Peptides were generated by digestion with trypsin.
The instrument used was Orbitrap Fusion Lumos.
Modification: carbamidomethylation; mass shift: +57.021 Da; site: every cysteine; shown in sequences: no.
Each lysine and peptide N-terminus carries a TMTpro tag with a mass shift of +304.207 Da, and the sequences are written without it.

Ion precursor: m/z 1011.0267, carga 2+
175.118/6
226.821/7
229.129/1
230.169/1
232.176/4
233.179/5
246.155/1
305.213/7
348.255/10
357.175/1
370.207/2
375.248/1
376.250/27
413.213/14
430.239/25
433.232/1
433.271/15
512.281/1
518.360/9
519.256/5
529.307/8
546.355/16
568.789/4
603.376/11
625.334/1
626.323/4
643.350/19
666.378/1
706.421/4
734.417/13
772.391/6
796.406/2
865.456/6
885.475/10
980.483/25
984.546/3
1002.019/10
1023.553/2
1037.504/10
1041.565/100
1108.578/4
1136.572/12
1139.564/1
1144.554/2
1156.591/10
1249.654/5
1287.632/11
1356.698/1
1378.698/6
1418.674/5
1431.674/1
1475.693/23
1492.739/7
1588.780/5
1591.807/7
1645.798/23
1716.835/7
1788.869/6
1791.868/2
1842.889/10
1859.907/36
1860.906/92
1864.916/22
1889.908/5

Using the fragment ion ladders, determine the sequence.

Precursor neutral mass is 2020.039 Da (m/z 1011.0267, charge state 2+).

y series | from C-terminus | start H2O + H+ (19.018):
y1 175.118: +156.100 = R
y2 246.155: +71.037 = A
y4 430.239: +184.084 = tentatively P + S, order unknown
y5 529.307: +99.068 = V
y6 643.350: +114.043 = N
y7 772.391: +129.041 = E
y8 885.475: +113.084 = L/I
y9 984.546: +99.071 = V
y10 1041.565: +57.019 = G
y11 1156.591: +115.026 = D
y12 1287.632: +131.041 = M
y13 1418.674: +131.042 = M
y14 1475.693: +57.019 = G
y15 1588.780: +113.087 = L/I
y16 1645.798: +57.018 = G
From the last y ion to the whole peptide (MH+): 375.25 = A with the terminal +304.21

From the N-terminus, the b series, with one proton (1.007) as its origin:
b1 376.250: +375.243 = A with the terminal +304.21
b2 433.271: +57.021 = G
b3 546.355: +113.084 = L/I
b4 603.376: +57.021 = G
b5 734.417: +131.041 = M
b6 865.456: +131.039 = M
b7 980.483: +115.027 = D
b8 1037.504: +57.021 = G
b9 1136.572: +99.068 = V
b10 1249.654: +113.082 = L/I
b11 1378.698: +129.044 = E
b12 1492.739: +114.041 = N
b13 1591.807: +99.068 = V

These steps get as far as AGLGMMDGVLENV[184.084]AR, leaving the gaps open. L stands for leucine or isoleucine, which have the same mass.

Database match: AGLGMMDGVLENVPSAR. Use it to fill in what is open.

The gap of 184.084 is PS, calculated 184.085.
Calculated mass 2020.041 Da; observed 2020.039 Da.

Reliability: 0.99
Fragment ions:
ion	m/z
y1	175.118
y2	246.155
y4	430.239
y5	529.307
y6	643.350
y7	772.391
y8	885.475
y9	984.546
y10	1041.565
y11	1156.591
y12	1287.632
y13	1418.674
y14	1475.693
y15	1588.780
y16	1645.798
b1	376.250
b2	433.271
b3	546.355
b4	603.376
b5	734.417
b6	865.456
b7	980.483
b8	1037.504
b9	1136.572
b10	1249.654
b11	1378.698
b12	1492.739
b13	1591.807
y2-NH3	229.129
y4-NH3	413.213
y5-NH3	512.281
y6-H2O	625.334
y6-NH3	626.323
y10-H2O	1023.553
y11-NH3	1139.564
a1	348.255
a3	518.360
a5	706.421
a9	1108.578
parent-H2O++	1002.019
int. LEN	357.175
cleaved tag	305.213